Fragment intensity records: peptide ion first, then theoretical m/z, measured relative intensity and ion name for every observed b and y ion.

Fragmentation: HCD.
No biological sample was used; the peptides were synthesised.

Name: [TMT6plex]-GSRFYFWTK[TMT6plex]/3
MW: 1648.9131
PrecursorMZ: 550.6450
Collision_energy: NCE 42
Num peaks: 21
265.666 40 b3++
287.192 8 b1
339.200 6 b4++
374.224 10 b2
376.276 81 y1
420.732 10 b5++
477.323 100 y2
494.266 11 b6++
530.325 4 b3
587.306 9 b7++
637.830 4 b8++
663.403 42 y3
677.393 2 b4
682.372 2 y8++
810.471 16 y4
840.457 3 b5
973.534 4 y5
987.525 5 b6
1120.603 4 y6
1173.604 1 b7
1274.652 1 b8

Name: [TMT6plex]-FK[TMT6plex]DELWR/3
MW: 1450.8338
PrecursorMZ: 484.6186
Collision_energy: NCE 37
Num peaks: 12
175.119 74 y1
361.198 8 y2
367.752 6 b2++
377.239 6 b1
425.265 77 b3++
474.282 23 y3
489.787 100 b4++
538.309 12 y6++
546.329 37 b5++
603.325 46 y4
718.352 8 y5
978.566 4 b4

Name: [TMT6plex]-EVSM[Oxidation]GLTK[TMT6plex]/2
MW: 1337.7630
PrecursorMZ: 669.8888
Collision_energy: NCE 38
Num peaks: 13
359.213 100 b1
376.276 52 y1
458.281 50 b2
477.323 33 y2
545.313 29 b3
590.407 9 y3
647.429 36 y4
692.349 4 b4
749.370 3 b5
794.464 2 y5
862.454 3 b6
881.496 7 y6
980.565 4 y7

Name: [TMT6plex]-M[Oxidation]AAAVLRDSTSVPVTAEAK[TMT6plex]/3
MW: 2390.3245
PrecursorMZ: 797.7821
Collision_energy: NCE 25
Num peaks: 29
376.276 24 y1
377.206 9 b1
447.313 33 y2
448.243 3 b2
472.784 52 y7++
479.789 6 b7++
519.280 3 b3
522.319 6 y8++
537.302 24 b8++
576.355 18 y3
580.818 3 b9++
631.342 3 b10++
647.393 18 y4
674.858 12 b11++
724.392 100 b12++
748.440 27 y5
772.919 6 b13++
822.453 30 b14++
847.509 6 y6
851.980 3 y14++
872.977 15 b15++
901.515 3 y15++
908.495 15 b16++
937.033 6 y16++
944.561 82 y7
972.552 6 y17++
973.017 39 b17++
1008.070 18 y18++
1447.778 18 b12

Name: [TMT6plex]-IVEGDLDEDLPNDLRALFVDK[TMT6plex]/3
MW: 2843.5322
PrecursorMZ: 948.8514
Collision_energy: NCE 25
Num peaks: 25
343.254 11 b1
376.276 30 y1
442.323 4 b2
491.303 2 y2
571.365 7 b3
595.877 65 y8++
737.440 2 y4
743.414 13 b5
758.938 7 y11++
815.480 100 y12++
872.993 4 y13++
921.561 2 y6
937.515 24 y14++
962.497 2 b15++
971.525 15 b7
995.028 2 y15++
1051.570 17 y16++
1100.567 4 b8
1137.594 11 y18++
1202.116 4 y19++
1215.594 48 b9
1235.139 28 b20++
1251.650 13 y20++
1328.678 7 b10
1654.801 15 b13